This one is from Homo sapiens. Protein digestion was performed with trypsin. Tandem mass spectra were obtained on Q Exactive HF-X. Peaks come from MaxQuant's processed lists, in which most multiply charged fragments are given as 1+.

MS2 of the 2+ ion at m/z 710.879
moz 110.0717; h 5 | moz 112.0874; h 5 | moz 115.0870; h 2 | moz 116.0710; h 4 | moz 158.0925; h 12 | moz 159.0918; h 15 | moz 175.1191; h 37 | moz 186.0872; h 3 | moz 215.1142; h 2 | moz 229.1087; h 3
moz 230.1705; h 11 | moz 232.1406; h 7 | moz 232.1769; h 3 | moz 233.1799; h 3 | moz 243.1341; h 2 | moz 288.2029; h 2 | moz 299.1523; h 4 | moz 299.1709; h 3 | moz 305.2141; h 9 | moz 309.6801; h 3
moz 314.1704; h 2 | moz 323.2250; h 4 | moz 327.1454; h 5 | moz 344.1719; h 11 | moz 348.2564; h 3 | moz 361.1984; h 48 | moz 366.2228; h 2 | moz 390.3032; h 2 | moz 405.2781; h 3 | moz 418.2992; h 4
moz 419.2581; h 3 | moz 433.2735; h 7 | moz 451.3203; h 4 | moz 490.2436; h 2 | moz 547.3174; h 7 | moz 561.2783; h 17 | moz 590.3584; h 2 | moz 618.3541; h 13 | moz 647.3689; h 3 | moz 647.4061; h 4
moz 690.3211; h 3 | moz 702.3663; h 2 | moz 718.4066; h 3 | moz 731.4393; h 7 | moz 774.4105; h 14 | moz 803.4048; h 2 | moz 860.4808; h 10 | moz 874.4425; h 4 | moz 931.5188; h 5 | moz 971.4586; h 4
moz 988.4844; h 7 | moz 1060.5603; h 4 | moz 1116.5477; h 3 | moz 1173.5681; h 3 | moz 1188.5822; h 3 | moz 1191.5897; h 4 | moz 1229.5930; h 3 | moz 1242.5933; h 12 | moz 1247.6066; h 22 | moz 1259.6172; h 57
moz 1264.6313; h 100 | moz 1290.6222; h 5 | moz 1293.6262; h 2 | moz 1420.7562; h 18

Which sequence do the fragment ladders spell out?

For precursor m/z 710.879 and charge 2+: neutral mass 1419.743 Da.

Here is the y series, read from the C-terminus and starting from water plus a proton (19.018):
y1 175.1191: +156.1013 = R
y2 361.1984: +186.0793 = W
y3 490.2436: +129.0452 = E
y4 561.2783: +71.0347 = A
y5 690.3211: +129.0428 = E
y6 803.4048: +113.0837 = L/I
y7 874.4425: +71.0377 = A
y8 988.4844: +114.0419 = N
Subtract the last y ion from the whole peptide (MH+): 432.27 = Q with the terminal +304.21

b ions: N-terminus first, starting mass one proton (1.007):
b1 433.2735: +432.2662 = Q with the terminal +304.21
b2 547.3174: +114.0439 = N
b3 618.3541: +71.0367 = A
b4 731.4393: +113.0852 = L/I
b5 860.4808: +129.0415 = E
b6 931.5188: +71.0380 = A
b7 1060.5603: +129.0415 = E
From the final b ion to the full peptide (MH+, water subtracted): 342.18 = a gap that fits R + W (order open)

Result: [+304.2071]-QNALEAEWR, 1419.743 Da (calculated). Telling L from I takes more than these masses.

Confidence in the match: 99%
Assignments: 112.0874 imm R-NH3, 158.0925 y1-NH3, 159.0918 imm W, 175.1191 y1, 299.1709 int NAL, 305.2141 tag ion, 314.1704 int ALE, 344.1719 y2-NH3, 361.1984 y2, 405.2781 a1, 433.2735 b1, 490.2436 y3, 547.3174 b2, 561.2783 y4, 590.3584 a3, 618.3541 b3, 690.3211 y5, 702.3663 prec-NH3²⁺, 731.4393 b4, 803.4048 y6, 860.4808 b5, 874.4425 y7, 931.5188 b6, 971.4586 y8-NH3, 988.4844 y8, 1060.5603 b7, 1420.7562 prec